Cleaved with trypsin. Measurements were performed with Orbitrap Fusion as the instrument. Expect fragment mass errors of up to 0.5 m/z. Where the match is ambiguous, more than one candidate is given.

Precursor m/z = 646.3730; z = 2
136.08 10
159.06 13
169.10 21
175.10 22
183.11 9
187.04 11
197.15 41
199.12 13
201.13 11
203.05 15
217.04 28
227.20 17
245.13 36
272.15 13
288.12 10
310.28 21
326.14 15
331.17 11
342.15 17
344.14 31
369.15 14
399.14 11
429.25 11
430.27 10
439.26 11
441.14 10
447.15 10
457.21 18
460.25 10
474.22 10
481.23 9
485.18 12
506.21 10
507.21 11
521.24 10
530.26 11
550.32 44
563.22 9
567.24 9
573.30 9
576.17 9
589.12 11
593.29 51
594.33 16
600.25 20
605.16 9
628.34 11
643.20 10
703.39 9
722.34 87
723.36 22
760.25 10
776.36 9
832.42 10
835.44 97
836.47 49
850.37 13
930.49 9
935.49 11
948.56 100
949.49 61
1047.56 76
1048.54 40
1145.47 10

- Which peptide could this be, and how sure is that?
  FPVLLESFAIR (confidence 0.99)

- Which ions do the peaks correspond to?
  175.10 [y1]; 217.04 [a2]; 245.13 [b2]; 288.12 [y2]; 326.14 [b3-H2O]; 342.15 [y3-NH3]; 344.14 [b3]; 429.25 [a4]; 439.26 [b4-H2O]; 457.21 [b4]; 506.21 [y4]; 593.29 [y5]; 594.33 [y5 iso1]; 722.34 [y6]; 723.36 [y6 iso1]; 835.44 [y7]; 836.47 [y7 iso1]; 930.49 [y8-H2O]; 948.56 [y8]; 949.49 [y8 iso1]; 1047.56 [y9]; 1048.54 [y9 iso1]